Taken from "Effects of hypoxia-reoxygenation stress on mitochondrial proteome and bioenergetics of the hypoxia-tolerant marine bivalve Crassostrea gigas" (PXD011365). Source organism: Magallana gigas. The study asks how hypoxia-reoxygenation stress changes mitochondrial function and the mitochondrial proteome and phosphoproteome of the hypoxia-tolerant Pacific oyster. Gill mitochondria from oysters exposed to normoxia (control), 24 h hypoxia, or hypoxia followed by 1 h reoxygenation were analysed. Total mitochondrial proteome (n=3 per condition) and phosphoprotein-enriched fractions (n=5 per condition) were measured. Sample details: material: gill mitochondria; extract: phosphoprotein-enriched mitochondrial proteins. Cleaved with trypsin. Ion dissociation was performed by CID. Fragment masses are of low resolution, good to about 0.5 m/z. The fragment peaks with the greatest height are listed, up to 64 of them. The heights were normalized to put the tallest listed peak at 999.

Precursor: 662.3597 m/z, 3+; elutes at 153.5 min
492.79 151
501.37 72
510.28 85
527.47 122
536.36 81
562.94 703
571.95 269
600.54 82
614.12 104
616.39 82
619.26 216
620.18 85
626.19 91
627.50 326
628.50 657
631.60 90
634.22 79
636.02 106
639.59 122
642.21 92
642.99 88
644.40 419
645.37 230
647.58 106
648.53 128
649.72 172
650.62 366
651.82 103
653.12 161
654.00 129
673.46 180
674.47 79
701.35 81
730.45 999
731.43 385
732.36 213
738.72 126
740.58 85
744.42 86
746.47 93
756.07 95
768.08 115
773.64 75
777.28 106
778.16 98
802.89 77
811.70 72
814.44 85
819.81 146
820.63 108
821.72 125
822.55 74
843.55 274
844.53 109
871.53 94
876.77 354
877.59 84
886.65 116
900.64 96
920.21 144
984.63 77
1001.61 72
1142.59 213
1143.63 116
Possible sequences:
1. ITSNDIGLGISALGYYLSK - 0.99
PTMs: none; Molecular formula: C90H145N21O29; Calculated mass: 1984.0517 Da; Explained intensity: 57%; Cleavages seen: 12 of 18; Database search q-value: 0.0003
Interpreted peaks: y6 730.45, b12-H2O^2 562.94, b13^2 628.50, b6 644.40, y6 13C 731.43, b17^2 876.77, y7 843.55, b12^2 571.95, b6 13C 645.37, b12 1142.59, y5 673.46, b18^2 920.21, b15^2 738.72, b11-H2O^2 527.47, b12 13C 1143.63, y7 13C 844.53, b9 871.53, y4 510.28, b8 814.44, a6 616.39, b7 701.35, b11^2 536.36, y5 13C 674.47, b10 984.63, y9^2 501.37, y9 1001.61